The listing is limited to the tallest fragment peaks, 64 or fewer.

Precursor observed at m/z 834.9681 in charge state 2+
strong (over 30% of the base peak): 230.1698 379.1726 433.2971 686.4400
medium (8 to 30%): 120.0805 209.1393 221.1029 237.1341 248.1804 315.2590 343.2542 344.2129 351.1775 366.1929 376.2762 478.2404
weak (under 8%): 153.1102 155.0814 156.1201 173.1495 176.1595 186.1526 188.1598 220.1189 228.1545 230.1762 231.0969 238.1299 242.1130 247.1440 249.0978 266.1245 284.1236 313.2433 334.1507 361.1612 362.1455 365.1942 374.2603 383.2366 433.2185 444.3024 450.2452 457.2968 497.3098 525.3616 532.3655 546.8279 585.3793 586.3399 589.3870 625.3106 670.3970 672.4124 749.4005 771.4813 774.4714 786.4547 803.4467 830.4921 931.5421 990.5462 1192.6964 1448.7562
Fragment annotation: 376.2762 y1 +K(+229.16) | 433.2971 y2 +G | 532.3655 y3 +V | 589.3870 y4 +G | 686.4400 y5 +P | 830.4921 y7 +GS | 931.5421 y8 +T | 242.1130 b2 +(+42.01)-AQ | 379.1726 b3 +H | 478.2404 b4 +V | 625.3106 b5 +F | 361.1612 b3-H2O | 362.1455 b3-NH3 | 351.1775 a3 | 450.2452 a4 | 155.0814 int PG | 209.1393 int HV-CO | 237.1341 int HV | 238.1299 int QH-CO | 247.1440 int VF | 266.1245 int QH | 365.1942 int QHV | 120.0805 immonium F | 230.1698 intact tag
First choice: (+42.01)-AQHVFLTGSPGVGK(+229.16)
ID confidence: confident
Mods: acetylation on the N-terminus and a TMT 6/10/11-plex tag on K14
Calculated monoisotopic mass: 1667.9198 Da
Protein's organism: Rattus norvegicus
Observed mass: 1667.922 Da

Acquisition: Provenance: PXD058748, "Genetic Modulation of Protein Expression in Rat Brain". The sample was sourced from Rattus norvegicus. Brain proteomes of two parental rat strains and 29 HXB/BXH recombinant inbred strains were profiled by TMT-based proteomics to map genetic regulation of protein expression. Runs are fractions of pooled TMT-labelled samples, so individual strains are mixed within each run. The sample: material: whole brain. The digestion used trypsin. How were the spectra acquired? On Orbitrap Fusion, using HCD.